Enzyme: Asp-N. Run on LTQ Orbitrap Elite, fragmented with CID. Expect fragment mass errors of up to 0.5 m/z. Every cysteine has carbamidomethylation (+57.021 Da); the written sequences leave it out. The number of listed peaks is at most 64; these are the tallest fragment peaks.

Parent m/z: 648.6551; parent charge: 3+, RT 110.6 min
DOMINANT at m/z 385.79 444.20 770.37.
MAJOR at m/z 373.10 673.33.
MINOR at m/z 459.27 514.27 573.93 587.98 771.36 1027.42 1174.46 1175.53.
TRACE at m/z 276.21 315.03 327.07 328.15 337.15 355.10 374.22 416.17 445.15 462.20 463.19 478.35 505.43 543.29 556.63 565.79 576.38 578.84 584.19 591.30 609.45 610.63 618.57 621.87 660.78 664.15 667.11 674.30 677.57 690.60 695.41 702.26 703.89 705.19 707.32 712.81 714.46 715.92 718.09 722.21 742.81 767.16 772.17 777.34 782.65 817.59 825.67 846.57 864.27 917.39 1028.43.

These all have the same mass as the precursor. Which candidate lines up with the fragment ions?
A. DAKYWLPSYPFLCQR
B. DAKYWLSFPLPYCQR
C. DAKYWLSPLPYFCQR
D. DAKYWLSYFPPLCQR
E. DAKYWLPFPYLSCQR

It is D, DAKYWLSYFPPLCQR. b and y ion matches: 7 for A, 7 for B, 8 for C, 18 for D and 7 for E.

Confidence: 99%
Matched peaks:
y3: 463.19
y4: 576.38
y5: 673.33
y5 2+: 337.15
y6: 770.37
y6 2+: 385.79
y7: 917.39
y7 2+: 459.27
y9 2+: 584.19
b3: 315.03
b6: 777.34
b8: 1027.42
b8 2+: 514.27
b9: 1174.46
b9 2+: 587.98
y5 isotope: 674.30
y6 isotope: 771.36
b8 isotope: 1028.43
b9 isotope: 1175.53